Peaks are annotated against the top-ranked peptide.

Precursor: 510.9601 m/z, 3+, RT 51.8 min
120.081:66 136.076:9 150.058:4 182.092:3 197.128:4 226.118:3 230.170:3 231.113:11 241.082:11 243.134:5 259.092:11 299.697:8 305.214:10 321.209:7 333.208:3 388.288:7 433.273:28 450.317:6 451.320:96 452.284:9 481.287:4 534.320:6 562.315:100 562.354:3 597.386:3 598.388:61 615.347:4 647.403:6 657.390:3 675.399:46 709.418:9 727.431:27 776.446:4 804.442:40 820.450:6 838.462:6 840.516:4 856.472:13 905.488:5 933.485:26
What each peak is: 562.315 b2 | 451.320 y1 | 120.081 immonium F | 598.388 y2 | 675.399 b3 | 804.442 b4 | 433.273 b1 | 727.431 y3 | 933.485 b5 | 856.472 y4 | 259.092 internal-EE | 241.082 internal-EE-H2O | 305.214 cleaved tag | 709.418 y3-H2O | 299.697 y2^2+ | 534.320 a2 | 647.403 a3 | 838.462 y4-H2O | 243.134 internal-EL | 905.488 a5 | 776.446 a4 | 657.390 b3-H2O
Putative peptide: [TMTpro]-QELEEFK[TMTpro]
Match confidence: 0.99
Modifications: a TMTpro tag on the N-terminus and a TMTpro tag on K7
Formula: C57[13C]14H113N11[15N]4O21
Precursor error: -0.1 ppm
Share of listed intensity explained: 86%
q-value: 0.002
Source protein: Protein PET100 homolog, mitochondrial (Pet100, P0DJE0)
Residues: 51-57
Species: Mus musculus
Neutral mass: 1529.858 Da

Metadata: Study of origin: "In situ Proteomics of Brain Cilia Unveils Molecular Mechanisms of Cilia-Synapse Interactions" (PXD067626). Sample species: Mus musculus. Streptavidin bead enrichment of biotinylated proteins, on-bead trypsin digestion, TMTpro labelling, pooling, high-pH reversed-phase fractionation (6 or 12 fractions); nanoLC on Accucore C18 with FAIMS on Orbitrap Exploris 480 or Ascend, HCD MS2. Conditions of this sample: extract: streptavidin-enriched biotinylated proteins; fraction: fraction 4. The proteins had been digested by trypsin. Frag. method: HCD.